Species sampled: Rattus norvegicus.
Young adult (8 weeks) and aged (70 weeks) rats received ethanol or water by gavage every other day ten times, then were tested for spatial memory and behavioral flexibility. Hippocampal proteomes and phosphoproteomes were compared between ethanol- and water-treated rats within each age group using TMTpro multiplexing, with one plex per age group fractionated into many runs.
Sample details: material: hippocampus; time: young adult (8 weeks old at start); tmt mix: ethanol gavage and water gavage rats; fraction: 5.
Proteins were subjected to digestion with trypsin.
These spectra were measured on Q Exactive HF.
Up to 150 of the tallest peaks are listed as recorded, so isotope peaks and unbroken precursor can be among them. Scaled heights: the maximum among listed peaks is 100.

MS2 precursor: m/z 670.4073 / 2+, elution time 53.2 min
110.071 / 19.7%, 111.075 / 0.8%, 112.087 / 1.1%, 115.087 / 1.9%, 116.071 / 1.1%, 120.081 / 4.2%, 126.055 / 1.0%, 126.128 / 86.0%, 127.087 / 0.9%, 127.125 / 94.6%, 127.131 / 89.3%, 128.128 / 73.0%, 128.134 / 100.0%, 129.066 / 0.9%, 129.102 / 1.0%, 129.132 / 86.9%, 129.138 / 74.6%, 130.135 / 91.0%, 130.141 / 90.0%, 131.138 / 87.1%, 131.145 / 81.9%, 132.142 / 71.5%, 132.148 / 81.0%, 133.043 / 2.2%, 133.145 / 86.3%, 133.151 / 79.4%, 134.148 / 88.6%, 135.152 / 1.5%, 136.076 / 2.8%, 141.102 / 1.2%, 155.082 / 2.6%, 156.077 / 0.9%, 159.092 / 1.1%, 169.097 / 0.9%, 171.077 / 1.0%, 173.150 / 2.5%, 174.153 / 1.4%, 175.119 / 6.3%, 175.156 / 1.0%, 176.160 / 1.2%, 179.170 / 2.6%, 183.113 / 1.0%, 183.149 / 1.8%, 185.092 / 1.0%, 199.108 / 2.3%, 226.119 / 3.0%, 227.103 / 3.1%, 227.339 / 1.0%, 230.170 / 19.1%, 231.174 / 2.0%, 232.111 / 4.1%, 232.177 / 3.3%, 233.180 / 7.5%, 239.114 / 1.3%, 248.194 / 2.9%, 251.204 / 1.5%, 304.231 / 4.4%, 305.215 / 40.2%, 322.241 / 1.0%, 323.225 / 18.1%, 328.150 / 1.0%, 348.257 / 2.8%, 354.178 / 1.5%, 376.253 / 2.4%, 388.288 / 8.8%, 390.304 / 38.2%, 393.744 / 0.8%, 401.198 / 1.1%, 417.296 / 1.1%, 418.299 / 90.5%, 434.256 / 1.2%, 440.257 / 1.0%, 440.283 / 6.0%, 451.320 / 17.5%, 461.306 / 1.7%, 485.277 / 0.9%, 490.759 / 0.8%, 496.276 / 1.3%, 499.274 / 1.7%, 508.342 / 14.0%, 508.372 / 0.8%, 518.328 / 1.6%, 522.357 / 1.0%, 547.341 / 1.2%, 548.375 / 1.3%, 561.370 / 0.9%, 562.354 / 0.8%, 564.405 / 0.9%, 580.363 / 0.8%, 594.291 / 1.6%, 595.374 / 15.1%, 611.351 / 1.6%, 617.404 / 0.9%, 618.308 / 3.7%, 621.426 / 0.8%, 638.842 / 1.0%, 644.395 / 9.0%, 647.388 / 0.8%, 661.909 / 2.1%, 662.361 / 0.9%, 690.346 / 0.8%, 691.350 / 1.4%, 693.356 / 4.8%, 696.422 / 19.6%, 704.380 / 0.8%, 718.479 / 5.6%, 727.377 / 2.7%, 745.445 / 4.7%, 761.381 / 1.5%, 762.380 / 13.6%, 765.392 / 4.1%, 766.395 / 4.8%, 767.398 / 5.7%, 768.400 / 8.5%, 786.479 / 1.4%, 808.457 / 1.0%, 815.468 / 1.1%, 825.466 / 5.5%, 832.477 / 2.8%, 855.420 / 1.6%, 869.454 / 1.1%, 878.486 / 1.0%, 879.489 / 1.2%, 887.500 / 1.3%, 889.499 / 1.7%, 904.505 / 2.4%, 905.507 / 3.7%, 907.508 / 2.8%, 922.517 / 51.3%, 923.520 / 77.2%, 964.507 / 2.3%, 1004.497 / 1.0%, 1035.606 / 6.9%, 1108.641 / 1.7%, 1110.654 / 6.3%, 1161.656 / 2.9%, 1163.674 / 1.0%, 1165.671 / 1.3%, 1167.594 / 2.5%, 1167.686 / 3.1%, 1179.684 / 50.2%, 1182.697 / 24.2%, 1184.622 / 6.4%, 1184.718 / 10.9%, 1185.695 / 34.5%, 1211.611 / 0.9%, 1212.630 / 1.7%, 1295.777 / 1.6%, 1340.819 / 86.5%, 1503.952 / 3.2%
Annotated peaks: 451.320 is y1; 508.342 is y2; 595.374 is y3; 696.422 is y4; 825.466 is y5; 922.517 is y6; 418.299 is b1; 644.395 is b3; 745.445 is b4; 832.477 is b5; 889.499 is b6; 904.505 is y6-H2O; 390.304 is a1; 328.150 is int(PET); 305.215 is tag ion; 126.128 is reporter; 127.125 is reporter; 127.131 is reporter; 128.128 is reporter; 128.134 is reporter; 129.132 is reporter; 129.138 is reporter; 130.135 is reporter; 130.141 is reporter; 131.138 is reporter; 131.145 is reporter; 132.142 is reporter; 132.148 is reporter; 133.145 is reporter; 133.151 is reporter; 134.148 is reporter; 135.152 is reporter
Likeliest peptide: (+304.21)-LPETSGK(+304.21) (confident)
PTMs: a TMTpro tag on the N-terminus and a TMTpro tag on K7 | Monoisotopic mass: 1338.8004 Da | Error: -0.3 ppm | Bond coverage: 6 of 6 | Order taken from the database: none